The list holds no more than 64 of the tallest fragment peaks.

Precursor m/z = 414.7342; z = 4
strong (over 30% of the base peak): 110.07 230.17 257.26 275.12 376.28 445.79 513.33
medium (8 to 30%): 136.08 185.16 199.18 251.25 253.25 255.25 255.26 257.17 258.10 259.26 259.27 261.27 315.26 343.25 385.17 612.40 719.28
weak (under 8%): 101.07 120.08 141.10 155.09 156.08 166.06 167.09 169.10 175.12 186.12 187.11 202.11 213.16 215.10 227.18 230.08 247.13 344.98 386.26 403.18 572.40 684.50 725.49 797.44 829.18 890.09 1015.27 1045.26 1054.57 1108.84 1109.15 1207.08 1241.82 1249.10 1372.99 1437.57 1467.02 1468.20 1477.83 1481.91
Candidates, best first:
#1 HHQSNDVILVHK(tmt) (confident)
Modified residues: a TMT 6/10/11-plex tag on K12; Formula: C70[13C]4H119N22[15N]O20; Calculated mass: 1654.9106 Da; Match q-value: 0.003; Protein's organism: Mytilus galloprovincialis
Marked peaks: {"101.07": "Q immonium", "110.07": "H immonium", "230.17": "tag ion", "247.13": "a2", "257.17": "y2 2+", "275.12": "b2", "376.28": "y1", "385.17": "b3-H2O", "403.18": "b3", "513.33": "y2", "612.40": "y3", "719.28": "b6", "725.49": "y4"}

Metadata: Sample from Mytilus galloprovincialis. Conditions of this sample: run type: fraction series; material: hemocytes; tmt mix: 5 control and 5 Vibrio splendidus infected pools; fraction: high pH fraction 3. Digested with trypsin. The data come from LTQ Orbitrap Elite.